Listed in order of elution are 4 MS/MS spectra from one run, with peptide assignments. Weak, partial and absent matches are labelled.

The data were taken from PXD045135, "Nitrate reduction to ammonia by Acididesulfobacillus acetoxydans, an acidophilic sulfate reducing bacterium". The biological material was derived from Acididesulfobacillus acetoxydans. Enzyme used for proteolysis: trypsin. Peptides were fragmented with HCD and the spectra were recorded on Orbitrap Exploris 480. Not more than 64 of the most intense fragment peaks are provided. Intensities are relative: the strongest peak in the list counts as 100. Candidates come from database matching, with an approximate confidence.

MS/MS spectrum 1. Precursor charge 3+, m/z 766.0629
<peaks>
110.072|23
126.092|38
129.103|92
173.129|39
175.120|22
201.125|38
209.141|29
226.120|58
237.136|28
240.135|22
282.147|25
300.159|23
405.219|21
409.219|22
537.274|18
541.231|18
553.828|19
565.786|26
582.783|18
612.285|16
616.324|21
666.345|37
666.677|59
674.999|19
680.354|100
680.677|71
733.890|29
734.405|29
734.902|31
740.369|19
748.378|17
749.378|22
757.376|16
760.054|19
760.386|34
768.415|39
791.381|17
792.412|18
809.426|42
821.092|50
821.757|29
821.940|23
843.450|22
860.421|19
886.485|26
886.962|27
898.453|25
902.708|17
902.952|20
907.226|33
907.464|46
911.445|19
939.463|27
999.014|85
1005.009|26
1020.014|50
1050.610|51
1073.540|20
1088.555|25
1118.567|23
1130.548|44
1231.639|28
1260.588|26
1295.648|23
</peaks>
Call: EKPQEGEVVAVGPGKMEK(ac)GER
Certainty: likely, 80%
Competing matches: EKPQEGEVVAVGPGK(ac)MEKGER, unlikely, 10%
Identified fragments for the first candidate: 680.354 (b14-H2O^2); 1020.014 (y19^2); 907.464 (y17^2); 1130.548 (y10); 126.092 (immonium K(ac)-NH3); 760.386 (parent-NH3^3); 565.786 (y10^2); 898.453 (y17-H2O^2); 175.120 (y1); 240.135 (b2-H2O); 1073.540 (y9); 760.054 (parent-H2O^3); 537.274 (y9^2); 791.381 (y6)

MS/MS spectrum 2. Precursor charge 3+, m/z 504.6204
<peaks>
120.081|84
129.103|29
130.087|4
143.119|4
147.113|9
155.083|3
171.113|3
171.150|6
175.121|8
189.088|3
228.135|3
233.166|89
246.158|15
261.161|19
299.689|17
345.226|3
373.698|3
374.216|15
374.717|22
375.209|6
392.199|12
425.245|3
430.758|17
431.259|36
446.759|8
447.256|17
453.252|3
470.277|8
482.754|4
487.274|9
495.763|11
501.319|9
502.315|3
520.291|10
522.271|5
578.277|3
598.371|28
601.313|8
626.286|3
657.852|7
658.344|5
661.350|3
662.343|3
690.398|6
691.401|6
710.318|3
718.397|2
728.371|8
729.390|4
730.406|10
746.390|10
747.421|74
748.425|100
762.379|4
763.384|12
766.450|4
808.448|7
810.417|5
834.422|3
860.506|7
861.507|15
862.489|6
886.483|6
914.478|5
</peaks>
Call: YRPIESPAPGVVAR
Certainty: probable, 90%
Modifications: none; Calculated monoisotopic mass: 1510.8256 Da; Mass error: +9.1 ppm; Explained intensity: 13%
Identified fragments: 598.371 (y6); 299.689 (y6^2); 246.158 (y2); 746.390 (b6); 501.319 (y5); 728.371 (b6-H2O); 175.121 (y1); 886.483 (a8); 914.478 (b8); 373.698 (b6^2); 345.226 (y3); 718.397 (a6)
Apparently also in the isolation window: FLGGIKNMK (2+), giving 147.113 (y1); 261.161 (b2); 392.199 (y3); 520.291 (y4); 690.398 (y6); 747.421 (y7); 860.506 (y8)

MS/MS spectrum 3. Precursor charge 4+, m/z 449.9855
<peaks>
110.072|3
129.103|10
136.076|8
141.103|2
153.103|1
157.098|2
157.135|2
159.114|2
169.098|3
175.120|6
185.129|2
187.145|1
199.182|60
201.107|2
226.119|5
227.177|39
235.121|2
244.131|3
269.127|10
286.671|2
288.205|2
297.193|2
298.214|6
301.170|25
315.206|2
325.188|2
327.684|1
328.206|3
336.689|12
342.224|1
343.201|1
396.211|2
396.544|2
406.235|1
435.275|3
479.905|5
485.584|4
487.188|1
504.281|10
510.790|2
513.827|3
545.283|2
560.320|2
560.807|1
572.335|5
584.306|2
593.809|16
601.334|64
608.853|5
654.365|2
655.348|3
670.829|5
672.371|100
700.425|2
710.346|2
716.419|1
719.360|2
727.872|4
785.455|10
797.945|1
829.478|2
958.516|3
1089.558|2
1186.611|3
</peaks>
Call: unassigned

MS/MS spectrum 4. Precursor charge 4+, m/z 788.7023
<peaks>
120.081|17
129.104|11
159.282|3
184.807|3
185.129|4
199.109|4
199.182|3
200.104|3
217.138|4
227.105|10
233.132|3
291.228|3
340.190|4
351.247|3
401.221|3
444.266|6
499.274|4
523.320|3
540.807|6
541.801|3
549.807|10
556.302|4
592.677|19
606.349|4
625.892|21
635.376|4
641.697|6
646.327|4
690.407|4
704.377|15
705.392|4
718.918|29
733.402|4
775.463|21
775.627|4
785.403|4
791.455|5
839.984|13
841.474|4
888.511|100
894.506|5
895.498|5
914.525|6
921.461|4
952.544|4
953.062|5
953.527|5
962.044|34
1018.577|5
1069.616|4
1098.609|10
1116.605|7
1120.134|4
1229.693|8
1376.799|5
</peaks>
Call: KIMAPYPLTTIFPELGEPLGEVLLRPTR
Certainty: probable, 90%
Modifications: none; Calculated monoisotopic mass: 3150.7515 Da; Mass error: +9.1 ppm; Explained intensity: 74%
Identified fragments: 888.511 (y16^2); 962.044 (y17^2); 718.918 (y13^2); 775.463 (y14^2); 625.892 (y11^2); 592.677 (y16^3); 120.081 (immonium F); 704.377 (b6); 839.984 (y15^2); 1098.609 (b10-H2O); 227.105 (int PE); 549.807 (b10-H2O^2); 1229.693 (b11); 1116.605 (b10); 444.266 (b4); 641.697 (y17^3); 914.525 (b8); 953.527 (y17-NH3^2); 1018.577 (y18^2); 199.109 (int PT); 606.349 (b11-H2O^2); 690.407 (y12^2); 340.190 (int PEL); 401.221 (b7^2)